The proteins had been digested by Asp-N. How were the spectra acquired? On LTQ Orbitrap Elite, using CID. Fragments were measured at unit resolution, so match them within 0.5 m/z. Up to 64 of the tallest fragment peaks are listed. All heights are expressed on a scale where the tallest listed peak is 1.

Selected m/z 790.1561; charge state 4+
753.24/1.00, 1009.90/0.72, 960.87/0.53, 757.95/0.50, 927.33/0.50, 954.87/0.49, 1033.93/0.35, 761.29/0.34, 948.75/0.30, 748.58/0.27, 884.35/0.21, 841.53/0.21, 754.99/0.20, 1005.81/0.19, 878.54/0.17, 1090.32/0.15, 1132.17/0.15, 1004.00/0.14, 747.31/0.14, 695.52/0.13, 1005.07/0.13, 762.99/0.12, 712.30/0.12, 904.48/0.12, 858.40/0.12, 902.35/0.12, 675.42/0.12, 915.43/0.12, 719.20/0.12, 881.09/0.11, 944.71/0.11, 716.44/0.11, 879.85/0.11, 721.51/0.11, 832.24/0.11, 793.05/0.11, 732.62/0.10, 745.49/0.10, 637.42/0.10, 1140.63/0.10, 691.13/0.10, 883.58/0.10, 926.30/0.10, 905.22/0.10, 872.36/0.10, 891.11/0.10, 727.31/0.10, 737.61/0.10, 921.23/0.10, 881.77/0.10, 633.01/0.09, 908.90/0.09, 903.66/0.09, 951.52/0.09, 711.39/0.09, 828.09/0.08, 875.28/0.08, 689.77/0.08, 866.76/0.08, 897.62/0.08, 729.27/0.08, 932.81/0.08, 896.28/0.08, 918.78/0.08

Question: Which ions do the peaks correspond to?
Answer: {"y5": 637.42, "y7": 878.54, "y15^2": 832.24, "b7": 872.36, "b15^2": 891.11, "b16^2": 948.75, "b18^2": 1033.93, "b19^2": 1090.32, "b20^2": 1140.63, "b25^3": 960.87, "b26^3": 1009.90, "b6-NH3 or b19^3": 727.31}

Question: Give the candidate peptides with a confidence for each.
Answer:
#1 DVEPFRKHC[+57.0215]LVNGLDDIGLTLQKETM[+15.9949]I [0.99]

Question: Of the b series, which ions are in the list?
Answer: b7, b15, b16, b18, b19, b20, b25 and b26.

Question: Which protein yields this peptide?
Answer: 3-isopropylmalate dehydratase (leu2, O14289), residues 694 to 720.

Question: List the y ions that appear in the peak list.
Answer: y5, y7 and y15.

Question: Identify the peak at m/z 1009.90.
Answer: The peak at m/z 1009.90 comes from b26^3, that is, the first 26 residues (DVEPFRKHCLVNGLDDIGLTLQKETM), charge 3+.